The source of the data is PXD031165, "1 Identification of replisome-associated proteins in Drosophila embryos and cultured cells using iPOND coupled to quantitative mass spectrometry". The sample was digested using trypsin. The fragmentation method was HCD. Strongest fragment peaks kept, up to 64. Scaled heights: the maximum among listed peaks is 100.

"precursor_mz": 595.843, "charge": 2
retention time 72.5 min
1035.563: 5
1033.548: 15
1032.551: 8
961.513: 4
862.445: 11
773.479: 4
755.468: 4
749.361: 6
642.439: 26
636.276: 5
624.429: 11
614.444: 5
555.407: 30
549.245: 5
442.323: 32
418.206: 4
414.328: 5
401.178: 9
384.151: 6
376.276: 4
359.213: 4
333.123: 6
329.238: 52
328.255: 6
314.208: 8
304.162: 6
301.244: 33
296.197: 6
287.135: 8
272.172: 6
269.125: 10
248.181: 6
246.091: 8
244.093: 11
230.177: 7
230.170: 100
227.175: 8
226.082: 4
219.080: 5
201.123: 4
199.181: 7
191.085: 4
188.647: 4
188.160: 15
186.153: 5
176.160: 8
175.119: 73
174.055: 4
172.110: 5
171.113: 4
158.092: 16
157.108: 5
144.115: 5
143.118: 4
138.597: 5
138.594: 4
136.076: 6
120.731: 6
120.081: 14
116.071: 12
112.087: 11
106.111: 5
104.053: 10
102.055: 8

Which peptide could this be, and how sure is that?
(+229.16)-VILSMNER, 99%

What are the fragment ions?
102.055 -> imm. E | 104.053 -> imm. M | 112.087 -> imm. R-NH3 | 157.108 -> y(1)-H2O | 158.092 -> y(1)-NH3 | 175.119 -> y(1) | 191.085 -> internal-SM-CO | 199.181 -> internal-IL-CO | 201.123 -> internal-LS | 219.080 -> internal-SM | 226.082 -> internal-NE-H2O | 227.175 -> internal-IL | 230.170 -> intact tag | 244.093 -> internal-NE | 246.091 -> internal-MN | 287.135 -> y(2)-NH3 | 296.197 -> internal-ILS-H2O | 301.244 -> a(1) | 304.162 -> y(2) | 314.208 -> internal-ILS | 329.238 -> b(1) | 333.123 -> internal-SMN | 401.178 -> y(3)-NH3 | 414.328 -> a(2) | 418.206 -> y(3) | 442.323 -> b(2) | 549.245 -> y(4) | 555.407 -> b(3) | 614.444 -> a(4) | 624.429 -> b(4)-H2O | 636.276 -> y(5) | 642.439 -> b(4) | 749.361 -> y(6) | 755.468 -> b(5)-H2O | 773.479 -> b(5) | 862.445 -> y(7)

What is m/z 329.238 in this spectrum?
m/z 329.238 = b(1); the first residue (V), charge 1+.

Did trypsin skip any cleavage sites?
Missed cleavages: none.

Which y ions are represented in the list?
y1, y2, y3, y4, y5, y6 and y7.

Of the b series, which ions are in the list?
b1, b2, b3, b4 and b5.